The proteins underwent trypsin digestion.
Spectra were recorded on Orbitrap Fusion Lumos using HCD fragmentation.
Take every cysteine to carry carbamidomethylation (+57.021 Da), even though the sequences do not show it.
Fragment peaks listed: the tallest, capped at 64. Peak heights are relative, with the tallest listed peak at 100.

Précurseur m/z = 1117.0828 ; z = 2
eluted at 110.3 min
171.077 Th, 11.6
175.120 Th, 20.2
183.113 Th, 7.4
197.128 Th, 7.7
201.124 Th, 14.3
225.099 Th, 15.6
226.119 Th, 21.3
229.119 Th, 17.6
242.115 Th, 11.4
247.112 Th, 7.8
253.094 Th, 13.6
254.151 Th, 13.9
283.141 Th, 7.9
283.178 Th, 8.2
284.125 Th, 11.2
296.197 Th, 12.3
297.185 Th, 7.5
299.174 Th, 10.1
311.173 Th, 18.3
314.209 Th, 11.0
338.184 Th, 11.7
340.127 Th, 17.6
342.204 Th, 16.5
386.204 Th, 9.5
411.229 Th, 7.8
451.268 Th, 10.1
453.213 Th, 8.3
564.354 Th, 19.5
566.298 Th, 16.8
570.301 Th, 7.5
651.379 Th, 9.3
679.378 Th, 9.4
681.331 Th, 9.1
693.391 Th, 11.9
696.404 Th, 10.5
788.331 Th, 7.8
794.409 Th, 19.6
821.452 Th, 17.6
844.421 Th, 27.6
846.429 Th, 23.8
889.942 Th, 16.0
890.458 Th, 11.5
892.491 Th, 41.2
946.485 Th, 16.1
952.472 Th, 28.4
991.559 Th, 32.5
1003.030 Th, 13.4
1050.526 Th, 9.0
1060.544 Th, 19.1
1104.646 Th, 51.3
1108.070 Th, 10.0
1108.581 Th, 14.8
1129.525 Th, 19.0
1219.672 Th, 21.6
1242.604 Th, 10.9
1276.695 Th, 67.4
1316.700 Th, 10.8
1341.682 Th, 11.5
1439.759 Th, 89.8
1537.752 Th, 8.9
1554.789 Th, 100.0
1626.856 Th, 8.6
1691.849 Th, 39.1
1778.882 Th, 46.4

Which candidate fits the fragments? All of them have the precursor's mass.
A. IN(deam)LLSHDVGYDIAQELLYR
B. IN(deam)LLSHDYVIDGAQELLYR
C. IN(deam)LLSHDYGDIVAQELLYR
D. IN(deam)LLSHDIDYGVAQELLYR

Option C.

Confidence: 99%
Marked peaks: 1554.789 (y13) | 1439.759 (y12) | 1276.695 (y11) | 1104.646 (y9) | 1778.882 (y15) | 892.491 (y7) | 1691.849 (y14) | 991.559 (y8) | 846.429 (y14 2+) | 1219.672 (y10) | 175.120 (y1) | 794.409 (b7) | 564.354 (y4) | 1060.544 (y18 2+) | 1129.525 (b10) | 821.452 (y6) | 340.127 (internal SHD) | 229.119 (b2) | 342.204 (b3) | 946.485 (y16 2+) | 889.942 (y15 2+) | 225.099 (internal SH) | 1108.581 (parent-NH3 2+) | 201.124 (a2) | 253.094 (internal HD) | 1003.030 (y17 2+) | 693.391 (y5) | 338.184 (y2) | 1341.682 (b12) | 314.209 (a3) | 1242.604 (b11) | 299.174 (internal VAQ) | 451.268 (y3) | 1108.070 (parent-H2O 2+) | 679.378 (b6) | 1537.752 (y13-NH3) | 453.213 (internal LSHD)